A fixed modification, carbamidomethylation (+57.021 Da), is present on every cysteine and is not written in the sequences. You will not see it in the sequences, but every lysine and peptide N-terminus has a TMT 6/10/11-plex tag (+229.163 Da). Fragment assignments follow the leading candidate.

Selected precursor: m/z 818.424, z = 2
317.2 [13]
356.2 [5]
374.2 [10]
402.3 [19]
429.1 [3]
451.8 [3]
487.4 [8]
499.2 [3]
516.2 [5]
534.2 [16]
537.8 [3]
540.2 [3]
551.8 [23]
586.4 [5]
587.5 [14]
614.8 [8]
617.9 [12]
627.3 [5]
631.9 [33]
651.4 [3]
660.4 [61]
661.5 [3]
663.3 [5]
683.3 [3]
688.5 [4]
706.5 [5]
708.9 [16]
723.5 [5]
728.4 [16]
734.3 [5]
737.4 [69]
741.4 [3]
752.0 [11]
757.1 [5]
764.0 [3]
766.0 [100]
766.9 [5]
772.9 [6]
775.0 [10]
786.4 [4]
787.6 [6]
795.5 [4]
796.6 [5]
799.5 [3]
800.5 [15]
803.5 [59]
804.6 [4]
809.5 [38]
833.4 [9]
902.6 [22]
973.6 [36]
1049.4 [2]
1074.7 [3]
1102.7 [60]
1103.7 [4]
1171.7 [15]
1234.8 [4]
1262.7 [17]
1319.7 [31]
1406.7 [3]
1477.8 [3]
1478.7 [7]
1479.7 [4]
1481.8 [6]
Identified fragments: {"y(4)": 317.2, "y(5)": 374.2, "y(6)": 534.2, "y(7)": 663.3, "y(8)": 734.3, "y(9)": 833.4, "y(11)": 1049.4, "b(1)": 587.5, "b(2)": 688.5, "b(3)": 803.5, "b(4)": 902.6, "b(5)": 973.6, "b(6)": 1102.7, "b(6) 2+": 551.8, "b(7)": 1262.7, "b(7) 2+": 631.9, "b(8)": 1319.7, "b(9) 2+": 708.9, "b(10) 2+": 737.4, "b(11) 2+": 766.0, "y(5)-H2O": 356.2, "y(6)-H2O": 516.2, "b(3)-NH3": 786.4, "b(10)-H2O 2+": 728.4, "a(6)": 1074.7, "a(7)": 1234.8, "a(2) or b(8) 2+": 660.4, "parent-H2O 2+": 809.5, "b(3) isotope": 804.6, "b(6) isotope": 1103.7}
Peptide candidates:
1) KTDVAECGPGGS (almost certain)
PTMs: only the fixed ones
Formula: C62[13C]8H116N16[15N]2O24S
Calculated mass: 1634.8340 Da
Share of listed intensity explained: 77%
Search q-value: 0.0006
Observed mass: 1634.833 Da
Order not shown by the fragments: none

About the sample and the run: Sample species: Homo sapiens. Conditions of this sample: fraction: 18. Proteins were digested with trypsin. The mass spectrometer used was Orbitrap Fusion Lumos, with CID as the fragmentation method. MS2 resolution: low (0.5 m/z tolerance).